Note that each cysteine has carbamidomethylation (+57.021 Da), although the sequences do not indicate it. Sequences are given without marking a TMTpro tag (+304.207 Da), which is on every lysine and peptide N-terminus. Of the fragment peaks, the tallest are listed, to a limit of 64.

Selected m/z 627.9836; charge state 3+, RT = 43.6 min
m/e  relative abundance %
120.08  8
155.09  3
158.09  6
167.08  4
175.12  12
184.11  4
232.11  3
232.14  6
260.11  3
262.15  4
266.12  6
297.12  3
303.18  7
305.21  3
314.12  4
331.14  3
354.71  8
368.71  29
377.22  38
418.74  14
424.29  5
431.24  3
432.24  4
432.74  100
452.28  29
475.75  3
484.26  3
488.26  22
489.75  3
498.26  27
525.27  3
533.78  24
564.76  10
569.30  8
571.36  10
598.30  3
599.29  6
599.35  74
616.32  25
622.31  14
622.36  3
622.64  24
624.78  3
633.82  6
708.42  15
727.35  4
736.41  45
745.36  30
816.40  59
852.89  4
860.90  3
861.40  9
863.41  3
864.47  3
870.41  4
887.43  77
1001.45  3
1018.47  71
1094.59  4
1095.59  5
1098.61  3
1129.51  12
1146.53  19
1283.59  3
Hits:
- FFHQMAAEQGQAGR (99%)
PTMs: only the fixed ones
Molecular formula: C76[13C]7H125N23[15N]2O23S
Explained intensity: 86%
Bond coverage: 13 of 13
Protein's organism: Mus musculus
Stretches of unproven order: none
Ions assigned: 120.08 is F immonium, 158.09 is y1-NH3, 175.12 is y1, 232.11 is int QM-CO, 232.14 is y2, 260.11 is int QM, 266.12 is int HQ, 303.18 is y3, 305.21 is tag ion, 331.14 is int QMA, 368.71 is b3 2+, 424.29 is a1, 431.24 is y4, 432.74 is b4 2+, 452.28 is b1, 488.26 is y5, 489.75 is b5-NH3 2+, 498.26 is b5 2+, 525.27 is b6-NH3 2+, 533.78 is b6 2+, 564.76 is y11-H2O 2+, 569.30 is b7 2+, 571.36 is a2, 599.29 is y6-NH3, 599.35 is b2, 616.32 is y6, 622.31 is parent-NH3 3+, 622.64 is parent-NH3 3+ isotope, 633.82 is b8 2+, 708.42 is a3, 727.35 is y7-H2O, 736.41 is b3, 745.36 is y7, 816.40 is y8, 864.47 is b4, 870.41 is y9-NH3, 887.43 is y9, 1001.45 is y10-NH3, 1018.47 is y10, 1129.51 is y11-NH3, 1146.53 is y11, 1283.59 is y12

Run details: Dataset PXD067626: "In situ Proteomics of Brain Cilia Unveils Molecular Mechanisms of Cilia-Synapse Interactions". Derived from Mus musculus. Sample conditions: extract: streptavidin-enriched biotinylated proteins; fraction: fraction 9. Protease: trypsin. Fragmented using HCD.